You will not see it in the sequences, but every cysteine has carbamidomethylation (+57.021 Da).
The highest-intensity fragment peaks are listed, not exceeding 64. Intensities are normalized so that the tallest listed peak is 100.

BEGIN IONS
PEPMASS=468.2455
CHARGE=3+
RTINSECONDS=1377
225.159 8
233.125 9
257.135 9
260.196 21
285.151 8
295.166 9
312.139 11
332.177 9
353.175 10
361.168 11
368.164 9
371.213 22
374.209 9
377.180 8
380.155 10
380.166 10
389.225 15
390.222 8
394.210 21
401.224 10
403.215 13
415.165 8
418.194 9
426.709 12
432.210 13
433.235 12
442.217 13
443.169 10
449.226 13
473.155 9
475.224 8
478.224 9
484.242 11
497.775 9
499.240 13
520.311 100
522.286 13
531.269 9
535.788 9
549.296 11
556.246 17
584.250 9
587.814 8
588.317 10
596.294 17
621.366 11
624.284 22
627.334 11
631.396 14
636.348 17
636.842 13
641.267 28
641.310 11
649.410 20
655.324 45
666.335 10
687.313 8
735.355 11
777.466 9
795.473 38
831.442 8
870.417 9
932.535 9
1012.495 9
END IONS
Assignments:
mz,ion
520.311,y_4
795.473,y_6
624.284,internal PNQHF
260.196,y_2
636.348,y_10++
442.217,b_7++
522.286,y_8-NH3++
380.166,internal NQH
588.317,y_9++ isotope
932.535,y_7
374.209,internal PYL
587.814,y_9++
First choice: MPNQHFKPYLK, very high
Formula: C66H99N17O15S | Error: -5.7 ppm | Bonds covered: 6 of 10 | Observed mass: 1401.715 Da | Order not shown by the fragments: N3-Q4, F6-K7, P8-Y9, L10-K11

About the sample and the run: Protease used: trypsin. The experiment used timsTOF Pro as its mass spectrometer.